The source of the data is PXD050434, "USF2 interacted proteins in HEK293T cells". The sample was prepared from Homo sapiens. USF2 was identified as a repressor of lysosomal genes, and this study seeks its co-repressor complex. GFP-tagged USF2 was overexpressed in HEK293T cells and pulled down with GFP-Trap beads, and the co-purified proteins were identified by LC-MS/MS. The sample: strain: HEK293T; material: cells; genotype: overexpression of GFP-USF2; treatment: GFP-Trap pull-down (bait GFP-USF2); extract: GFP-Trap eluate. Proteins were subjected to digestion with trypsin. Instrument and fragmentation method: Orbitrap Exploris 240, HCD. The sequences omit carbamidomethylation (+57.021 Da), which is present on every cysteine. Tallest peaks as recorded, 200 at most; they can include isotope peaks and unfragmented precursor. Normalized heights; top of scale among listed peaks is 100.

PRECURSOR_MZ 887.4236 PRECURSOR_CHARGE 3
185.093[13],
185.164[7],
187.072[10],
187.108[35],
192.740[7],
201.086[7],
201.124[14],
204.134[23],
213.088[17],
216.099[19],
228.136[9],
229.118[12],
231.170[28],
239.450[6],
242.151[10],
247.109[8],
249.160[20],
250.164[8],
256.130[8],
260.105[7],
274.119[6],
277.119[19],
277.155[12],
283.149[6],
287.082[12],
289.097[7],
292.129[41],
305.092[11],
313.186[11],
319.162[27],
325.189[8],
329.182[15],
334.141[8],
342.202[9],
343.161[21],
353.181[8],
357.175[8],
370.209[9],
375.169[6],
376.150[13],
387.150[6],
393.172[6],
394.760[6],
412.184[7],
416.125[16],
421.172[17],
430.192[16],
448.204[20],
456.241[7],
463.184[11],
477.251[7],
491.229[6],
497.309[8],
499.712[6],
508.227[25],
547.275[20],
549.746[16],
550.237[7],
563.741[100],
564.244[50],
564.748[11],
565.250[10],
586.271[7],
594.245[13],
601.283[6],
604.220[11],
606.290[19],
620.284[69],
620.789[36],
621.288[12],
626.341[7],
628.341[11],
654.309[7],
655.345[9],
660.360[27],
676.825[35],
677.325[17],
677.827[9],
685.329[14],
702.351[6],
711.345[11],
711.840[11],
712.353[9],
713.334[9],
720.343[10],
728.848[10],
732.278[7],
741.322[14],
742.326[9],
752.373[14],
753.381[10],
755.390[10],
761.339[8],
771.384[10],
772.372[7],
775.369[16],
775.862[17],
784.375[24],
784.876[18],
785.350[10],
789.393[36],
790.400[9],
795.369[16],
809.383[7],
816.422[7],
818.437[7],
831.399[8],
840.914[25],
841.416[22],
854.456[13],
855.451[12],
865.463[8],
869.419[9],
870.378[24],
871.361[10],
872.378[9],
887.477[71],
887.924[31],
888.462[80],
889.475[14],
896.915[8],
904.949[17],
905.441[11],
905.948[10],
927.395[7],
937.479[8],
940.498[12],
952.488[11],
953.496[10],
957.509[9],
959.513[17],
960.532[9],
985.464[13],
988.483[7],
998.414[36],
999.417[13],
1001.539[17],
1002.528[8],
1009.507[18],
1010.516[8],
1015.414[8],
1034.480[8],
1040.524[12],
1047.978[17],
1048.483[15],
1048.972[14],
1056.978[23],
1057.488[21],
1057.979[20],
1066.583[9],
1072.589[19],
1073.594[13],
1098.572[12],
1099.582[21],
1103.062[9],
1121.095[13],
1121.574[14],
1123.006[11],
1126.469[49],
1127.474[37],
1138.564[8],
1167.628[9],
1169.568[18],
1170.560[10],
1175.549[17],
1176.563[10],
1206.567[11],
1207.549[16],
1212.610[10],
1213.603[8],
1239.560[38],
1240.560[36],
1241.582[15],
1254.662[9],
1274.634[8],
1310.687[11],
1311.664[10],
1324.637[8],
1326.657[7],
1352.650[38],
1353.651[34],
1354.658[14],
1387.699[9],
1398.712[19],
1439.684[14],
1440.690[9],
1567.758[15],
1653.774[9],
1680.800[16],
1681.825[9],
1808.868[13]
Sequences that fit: {"MTSHHFEGAQILSQLQCSGMVSVL": "very strong"}
Theoretical neutral mass: 2659.2557 Da | Intensity explained: 40% | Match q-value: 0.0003 | From protein: Unconventional myosin-VI (MYO6, Q9UM54) | Species: Homo sapiens | Precursor neutral mass: 2659.249 Da | Termini: one end was not made by the enzyme | Order taken from the database: M1-H5, E7-G8, C17-G19, M20-S22, V23-L24
Annotated peaks: 231.170 [y2], 287.082 [int(CSG-H2O)], 292.129 [a3], 305.092 [int(CSG)], 313.186 [int(AQI)], 329.182 [int(LSQ)], 334.141 [int(FEG)], 370.209 [int(QLQ)], 375.169 [int(SGMV)], 499.712 [b9 2+], 563.741 [b10 2+], 564.244 [b10 2+ isotope], 564.748 [b10 2+ 2nd isotope], 565.250 [b10 2+ 3rd isotope], 594.245 [b5], 620.284 [b11 2+], 620.789 [b11 2+ isotope], 621.288 [b11 2+ 2nd isotope], 676.825 [b12 2+], 677.325 [b12 2+ isotope], 677.827 [b12 2+ 2nd isotope], 711.345 [b13-H2O 2+], 711.840 [b13-NH3 2+], 720.343 [b13 2+], 741.322 [b6], 742.326 [b6 isotope], 775.369 [b14-H2O 2+], 775.862 [b14-NH3 2+], 784.375 [b14 2+], 784.876 [b14 2+ isotope], 840.914 [b15 2+], 841.416 [b15 2+ isotope], 904.949 [b16 2+], 927.395 [b8], 998.414 [b9], 999.417 [b9 isotope], 1047.978 [b19-H2O 2+], 1048.483 [b19-H2O 2+ isotope], 1056.978 [b19 2+], 1057.488 [b19 2+ isotope], 1126.469 [b10], 1127.474 [b10 isotope], 1206.567 [b22-H2O 2+], 1239.560 [b11], 1240.560 [b11 isotope], 1352.650 [b12], 1353.651 [b12 isotope], 1354.658 [b12 2nd isotope], 1439.684 [b13], 1440.690 [b13 isotope], 1567.758 [b14], 1680.800 [b15], 1808.868 [b16]